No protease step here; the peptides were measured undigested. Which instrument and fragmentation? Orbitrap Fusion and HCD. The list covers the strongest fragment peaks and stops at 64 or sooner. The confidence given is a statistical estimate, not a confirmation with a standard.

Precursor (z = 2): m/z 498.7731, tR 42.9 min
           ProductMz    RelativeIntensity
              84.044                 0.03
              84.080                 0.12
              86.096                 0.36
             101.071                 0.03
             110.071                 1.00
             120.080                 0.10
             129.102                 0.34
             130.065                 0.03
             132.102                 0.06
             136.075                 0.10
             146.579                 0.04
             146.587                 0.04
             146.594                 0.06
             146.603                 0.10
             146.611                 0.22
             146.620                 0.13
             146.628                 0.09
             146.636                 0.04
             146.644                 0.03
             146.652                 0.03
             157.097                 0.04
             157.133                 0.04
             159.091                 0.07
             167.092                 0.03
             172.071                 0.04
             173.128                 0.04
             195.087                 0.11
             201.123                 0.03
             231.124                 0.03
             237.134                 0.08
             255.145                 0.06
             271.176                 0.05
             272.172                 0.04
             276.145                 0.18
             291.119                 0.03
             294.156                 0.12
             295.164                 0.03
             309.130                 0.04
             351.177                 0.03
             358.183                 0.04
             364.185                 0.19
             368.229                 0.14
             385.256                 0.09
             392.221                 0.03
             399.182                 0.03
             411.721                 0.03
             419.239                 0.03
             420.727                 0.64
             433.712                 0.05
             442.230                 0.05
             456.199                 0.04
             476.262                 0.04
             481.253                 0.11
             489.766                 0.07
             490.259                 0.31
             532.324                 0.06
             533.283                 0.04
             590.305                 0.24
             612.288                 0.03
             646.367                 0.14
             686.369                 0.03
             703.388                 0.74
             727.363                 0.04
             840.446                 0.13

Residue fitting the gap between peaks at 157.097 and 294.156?
A gap of 137.059 fits histidine (H), residue mass 137.059.

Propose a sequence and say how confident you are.
1. GVHGNFPRL - 0.99

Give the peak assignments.
H immonium at 110.071 | y6 at 703.388 | y7++ at 420.727 | L/I immonium at 86.096 | a2 at 129.102 | parent-NH3++ at 490.259 | b3-H2O at 276.145 | y3-NH3 at 368.229 | y5 at 646.367 | y7 at 840.446 | b3 at 294.156 | int(HG) at 195.087 | F immonium at 120.080 | y3 at 385.256 | int(VH) at 237.134 | parent-H2O++ at 489.766 | y4 at 532.324 | y1 at 132.102 | y2-NH3 at 271.176 | int(HGNF) at 456.199 | int(GN) at 172.071 | b2 at 157.097 | int(HGN) at 309.130 | int(HG-CO) at 167.092 | b6 at 612.288 | b4 at 351.177

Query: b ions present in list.
b2, b3, b4 and b6.

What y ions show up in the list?
y1, y3, y4, y5, y6 and y7.